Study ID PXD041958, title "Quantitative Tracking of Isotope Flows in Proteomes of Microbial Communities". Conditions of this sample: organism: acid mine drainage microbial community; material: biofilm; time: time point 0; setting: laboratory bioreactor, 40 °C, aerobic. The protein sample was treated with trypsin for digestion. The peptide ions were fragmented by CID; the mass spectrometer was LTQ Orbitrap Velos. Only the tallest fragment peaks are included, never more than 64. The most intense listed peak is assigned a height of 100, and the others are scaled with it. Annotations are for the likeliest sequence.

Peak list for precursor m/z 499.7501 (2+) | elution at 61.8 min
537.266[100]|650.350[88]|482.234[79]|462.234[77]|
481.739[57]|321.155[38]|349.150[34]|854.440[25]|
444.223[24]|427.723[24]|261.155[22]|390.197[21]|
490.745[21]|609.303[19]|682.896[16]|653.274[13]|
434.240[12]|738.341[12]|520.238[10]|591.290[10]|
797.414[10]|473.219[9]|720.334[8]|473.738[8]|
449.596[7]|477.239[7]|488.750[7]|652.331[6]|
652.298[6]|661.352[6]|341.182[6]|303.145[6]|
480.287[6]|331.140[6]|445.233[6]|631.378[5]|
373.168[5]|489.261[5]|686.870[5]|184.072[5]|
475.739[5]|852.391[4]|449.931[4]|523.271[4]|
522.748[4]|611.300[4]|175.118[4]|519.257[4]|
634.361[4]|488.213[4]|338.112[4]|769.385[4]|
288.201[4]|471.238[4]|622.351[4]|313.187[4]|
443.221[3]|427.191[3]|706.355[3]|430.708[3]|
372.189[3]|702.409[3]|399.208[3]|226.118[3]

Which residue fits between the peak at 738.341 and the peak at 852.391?
The spacing comes out at 114.050. That corresponds to asparagine (N), residue mass 114.043.

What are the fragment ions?
184.072 = b3-18, 261.155 = y2, 321.155 = a4, 331.140 = b4-18, 349.150 = b4, 372.189 = y3-18, 373.168 = y3-17, 390.197 = y3, 399.208 = y6^2, 427.723 = y7^2, 434.240 = a5, 444.223 = b5-18, 462.234 = b5, 471.238 = y8^2, 490.745 = parent-18^2, 519.257 = y4-18, 520.238 = y4-17, 537.266 = y4, 591.290 = b6-18, 609.303 = b6, 650.350 = y5, 720.334 = b7-18, 738.341 = b7, 797.414 = y6, 852.391 = b8, 854.440 = y7

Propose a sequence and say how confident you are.
GSGFIFENK, 99%

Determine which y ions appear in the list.
y2, y3, y4, y5, y6, y7 and y8.